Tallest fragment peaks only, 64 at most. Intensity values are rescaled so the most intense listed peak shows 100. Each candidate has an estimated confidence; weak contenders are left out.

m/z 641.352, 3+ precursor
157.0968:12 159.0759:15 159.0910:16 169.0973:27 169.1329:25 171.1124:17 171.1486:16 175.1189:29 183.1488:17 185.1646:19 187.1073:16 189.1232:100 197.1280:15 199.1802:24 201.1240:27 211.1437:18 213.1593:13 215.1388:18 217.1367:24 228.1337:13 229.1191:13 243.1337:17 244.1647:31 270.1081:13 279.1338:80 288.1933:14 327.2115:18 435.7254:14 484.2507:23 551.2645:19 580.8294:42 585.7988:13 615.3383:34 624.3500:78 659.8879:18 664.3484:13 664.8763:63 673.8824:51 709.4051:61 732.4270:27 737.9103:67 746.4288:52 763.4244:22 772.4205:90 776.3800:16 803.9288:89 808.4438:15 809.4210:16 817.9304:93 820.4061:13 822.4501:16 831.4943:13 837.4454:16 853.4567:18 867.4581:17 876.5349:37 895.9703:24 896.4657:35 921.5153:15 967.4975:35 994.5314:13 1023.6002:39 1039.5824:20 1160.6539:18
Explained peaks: y2 +GI at 189.1232, y3 +V at 288.1933, b2 +GI at 171.1124, b3 +R at 327.2115, b8 at 876.5349, b9 +F at 1023.6002, b10 +H at 1160.6539, b10²⁺ at 580.8294, b11²⁺ +S at 624.3500, b12²⁺ +V at 673.8824, b13²⁺ +A at 709.4051, b14²⁺ +G at 737.9103, b15²⁺ +C[Carbamidomethyl] at 817.9304, b16²⁺ +V at 867.4581, b17²⁺ +G at 895.9703, b7-NH3 at 746.4288, b11-H2O²⁺ at 615.3383, b12-H2O²⁺ at 664.8763, b15-NH3²⁺ at 809.4210, int(VG) at 157.0968, int(SV-H2O) at 169.0973, int(SV) at 187.1073, int(EL-CO) at 215.1388, int(VAG) at 228.1337, int(EL) at 243.1337, b17²⁺ iso1 at 896.4657
Leading candidate: GIRPPELLFHSVAGC[Carbamidomethyl]VGI
Est. probability: 0.90
Calculated mass: 1921.0244 Da; Intensity explained: 52%; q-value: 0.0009; Protein: OsmC family peroxiredoxin (aq_1515, O67481); Position in protein: 37-54; Taxon: Aquifex aeolicus; Precursor neutral mass: 1921.034 Da; Order not shown by the fragments: G1-I2, P4-L8

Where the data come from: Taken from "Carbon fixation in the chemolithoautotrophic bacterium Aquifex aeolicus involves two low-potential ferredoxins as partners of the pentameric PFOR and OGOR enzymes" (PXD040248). The sample was taken from Aquifex aeolicus. Experimental condition: strain: VF5; material: cells; medium: SME mineral medium with thiosulfate under H2/CO2; time: late exponential phase; extract: total protein extract (5% SDS), S-Trap digestion. Protease used: trypsin. Fragmentation: HCD; instrument: Q Exactive.